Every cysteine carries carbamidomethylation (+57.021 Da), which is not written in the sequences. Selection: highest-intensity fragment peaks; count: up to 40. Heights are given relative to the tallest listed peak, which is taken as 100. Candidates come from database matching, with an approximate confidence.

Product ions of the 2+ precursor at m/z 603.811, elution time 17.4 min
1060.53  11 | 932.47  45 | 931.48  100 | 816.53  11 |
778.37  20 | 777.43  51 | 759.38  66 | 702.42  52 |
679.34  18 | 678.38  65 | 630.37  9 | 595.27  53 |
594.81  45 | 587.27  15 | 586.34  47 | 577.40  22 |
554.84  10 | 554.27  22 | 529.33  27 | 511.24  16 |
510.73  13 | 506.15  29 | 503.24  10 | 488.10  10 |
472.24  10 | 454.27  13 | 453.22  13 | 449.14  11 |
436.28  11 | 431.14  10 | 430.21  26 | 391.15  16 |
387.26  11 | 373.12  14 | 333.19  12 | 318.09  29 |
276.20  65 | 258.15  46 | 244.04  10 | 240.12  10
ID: VSDKVTSVDEK
Est. probability: 0.99
Runners-up: nothing close
Modifications: none | Share of listed intensity explained: 62% | Cleavages seen: 9 of 10 | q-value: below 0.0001 | Source protein: Proteasome subunit beta (AB1Y20_019034, A0AB34JTU4) | Protein positions: 84-94 | Taxon: Prymnesium parvum
Assignments:
- 276.20: y2 +EK
- 391.15: y3 +D
- 577.40: y5 +SV
- 678.38: y6 +T
- 777.43: y7 +V
- 453.22: y8^2+ +K
- 510.73: y9^2+ +D
- 554.27: y10^2+ +S
- 430.21: b4
- 529.33: b5 +V
- 630.37: b6 +T
- 816.53: b8 +SV
- 931.48: b9 +D
- 1060.53: b10 +E
- 258.15: y2-18
- 373.12: y3-18
- 472.24: y4-18
- 595.27: parent-18^2+
- 431.14: b4 13C
- 679.34: y6 13C
- 778.37: y7 13C
- 932.47: b9 13C

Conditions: Source organism: Prymnesium parvum. Experimental condition: strain: 12B1; material: lyophilized cell pellet; extract: tryptic peptides (urea/SDS lysate). The digestion used trypsin. The mass spectrometer used was Orbitrap Fusion, with CID as the fragmentation method. Fragment m/z values are accurate only to about 0.5.